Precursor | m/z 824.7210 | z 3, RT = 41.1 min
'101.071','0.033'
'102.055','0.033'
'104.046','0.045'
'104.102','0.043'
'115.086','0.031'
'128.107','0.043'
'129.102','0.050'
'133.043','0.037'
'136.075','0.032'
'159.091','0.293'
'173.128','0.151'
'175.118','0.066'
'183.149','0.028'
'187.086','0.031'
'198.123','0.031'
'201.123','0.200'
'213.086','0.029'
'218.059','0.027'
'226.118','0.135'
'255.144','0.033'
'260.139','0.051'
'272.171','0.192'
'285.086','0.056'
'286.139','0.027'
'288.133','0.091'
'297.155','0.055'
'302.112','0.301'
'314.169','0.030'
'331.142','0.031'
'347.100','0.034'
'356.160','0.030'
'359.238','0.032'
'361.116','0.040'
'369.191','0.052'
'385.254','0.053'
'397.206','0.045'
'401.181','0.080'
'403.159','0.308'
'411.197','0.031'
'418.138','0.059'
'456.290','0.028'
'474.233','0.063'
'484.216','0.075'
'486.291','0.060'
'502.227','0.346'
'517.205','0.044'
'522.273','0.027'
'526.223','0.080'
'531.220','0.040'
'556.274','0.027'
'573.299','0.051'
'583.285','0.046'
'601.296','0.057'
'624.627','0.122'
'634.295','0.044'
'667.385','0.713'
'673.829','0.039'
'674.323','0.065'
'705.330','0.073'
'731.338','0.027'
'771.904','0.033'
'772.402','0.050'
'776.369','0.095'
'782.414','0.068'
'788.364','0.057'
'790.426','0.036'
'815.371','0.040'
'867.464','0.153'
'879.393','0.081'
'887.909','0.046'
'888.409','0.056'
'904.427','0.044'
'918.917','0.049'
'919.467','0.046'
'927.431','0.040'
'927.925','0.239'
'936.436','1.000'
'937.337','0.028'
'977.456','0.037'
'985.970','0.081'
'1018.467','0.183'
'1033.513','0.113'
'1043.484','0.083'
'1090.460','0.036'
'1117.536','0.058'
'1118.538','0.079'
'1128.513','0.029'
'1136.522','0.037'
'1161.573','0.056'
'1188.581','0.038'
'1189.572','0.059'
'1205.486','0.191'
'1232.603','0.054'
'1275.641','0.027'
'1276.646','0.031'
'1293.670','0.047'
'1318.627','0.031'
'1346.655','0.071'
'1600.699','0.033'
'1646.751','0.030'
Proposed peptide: VTWDVPQANDNAQNHDPNALPR
Confidence in the match: very strong, 99%
Modified residues: none; Formula: C105H158N34O36; Monoisotopic mass: 2471.1578 Da; Error: -6.7 ppm; Matched intensity: 69%; Measured neutral mass: 2471.141 Da; Order not shown by the fragments: V1-T2, P17-N18
Ions assigned: 936.436 y17++ | 667.385 y6+ | 502.227 b4+ | 403.159 internal-TWD | 302.112 internal-WD | 159.091 imm W | 927.925 y17-NH3++ | 201.123 b2+ | 272.171 y2+ | 173.128 a2+ | 226.118 internal-PQ | 1033.513 y9+ | 288.133 internal-TW | 1043.484 y19++ | 985.970 y18++ | 879.393 y16-NH3++ | 526.223 internal-PQAND | 401.181 internal-WDV | 484.216 b4-H2O+ | 1346.655 y12+ | 782.414 y7+ | 175.118 y1+ | 474.233 a4+ | 601.296 b5+ | 788.364 y14++ | 1161.573 y10+ | 888.409 y16++ iso1 | 297.155 internal-PQA | 1232.603 y11+ | 385.254 y3+ | 369.191 b3-H2O+ | 573.299 a5+ | 260.139 internal-TW-CO | 887.909 y16++ | 919.467 y8+ | 583.285 b5-H2O+ | 815.371 y15-NH3++ | 927.431 y17-H2O++ | 673.829 y12++ | 1136.522 y20++ | 977.456 y18-NH3++ | 101.071 imm Q | 255.144 y2-NH3+ | 198.123 internal-PQ-CO | 411.197 internal-PQAN | 1646.751 y15+ | 213.086 internal-DP | 456.290 y4+ | 731.338 y13++
Likely interfering peptide: IGC[Carbamidomethyl]EAVNQAAC[Carbamidomethyl]DLAR (2+), giving 331.142 b3+ | 359.238 y3+ | 531.220 b5+ | 634.295 y5+ | 705.330 y6+ | 776.369 y7+ | 904.427 y8+ | 1018.467 y9+ | 1117.536 y10+ | 1188.581 y11+

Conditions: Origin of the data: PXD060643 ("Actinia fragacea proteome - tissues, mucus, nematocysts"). Sample organism: Actinia fragacea. The sample: extract: SDT buffer protein extract, trypsin digest. Digestion was done with trypsin. The peptide ions were fragmented by HCD; the mass spectrometer was Q Exactive HF.